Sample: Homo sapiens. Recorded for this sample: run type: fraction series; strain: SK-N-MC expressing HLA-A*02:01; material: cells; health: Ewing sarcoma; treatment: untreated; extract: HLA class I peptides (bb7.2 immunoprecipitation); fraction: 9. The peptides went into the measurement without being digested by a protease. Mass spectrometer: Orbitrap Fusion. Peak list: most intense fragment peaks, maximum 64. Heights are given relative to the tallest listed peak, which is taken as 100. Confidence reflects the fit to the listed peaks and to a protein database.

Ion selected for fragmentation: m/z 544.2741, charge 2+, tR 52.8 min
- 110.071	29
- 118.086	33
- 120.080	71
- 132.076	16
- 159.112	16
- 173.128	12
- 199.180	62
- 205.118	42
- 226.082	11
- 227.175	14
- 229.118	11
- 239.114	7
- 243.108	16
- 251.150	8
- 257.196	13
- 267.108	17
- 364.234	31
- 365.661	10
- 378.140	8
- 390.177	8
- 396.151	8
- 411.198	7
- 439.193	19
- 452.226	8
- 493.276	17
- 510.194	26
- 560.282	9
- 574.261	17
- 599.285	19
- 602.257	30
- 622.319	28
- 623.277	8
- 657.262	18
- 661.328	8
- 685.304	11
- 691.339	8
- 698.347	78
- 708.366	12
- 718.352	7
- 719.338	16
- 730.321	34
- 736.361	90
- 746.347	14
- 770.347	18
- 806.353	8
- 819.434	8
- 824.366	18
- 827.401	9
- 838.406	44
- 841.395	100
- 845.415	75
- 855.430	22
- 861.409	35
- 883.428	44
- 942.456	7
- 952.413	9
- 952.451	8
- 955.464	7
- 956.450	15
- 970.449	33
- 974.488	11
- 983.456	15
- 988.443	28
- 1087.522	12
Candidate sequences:
1. LLHEENFSV (99%)
Mods: none | Molecular formula: C49H74N12O16 | Calculated mass: 1086.5346 Da | Error: -0.9 ppm | Intensity explained: 40% | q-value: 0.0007 | Protein: Transcription factor 20 (TCF20, Q9UGU0) | Taxon: Homo sapiens | Residues the ladder does not order: none
Fragment matches: 736.361 is b6 | 120.080 is immonium F | 199.180 is a2 | 883.428 is b7 | 205.118 is y2 | 118.086 is y1 | 364.234 is b3 | 110.071 is immonium H | 622.319 is b5 | 510.194 is int. HEEN | 855.430 is a7 | 493.276 is b4 | 719.338 is b6-NH3 | 956.450 is y8-H2O | 227.175 is b2 | 708.366 is a6 | 952.451 is b8-H2O | 396.151 is int. HEE | 378.140 is int. HEE-H2O | 718.352 is b6-H2O
Looks chimeric with: LLAETHYQL, 2+, precursor 544.29. Ions: 560.282 is y4 | 661.328 is y5 | 861.409 is y7 | 974.488 is y8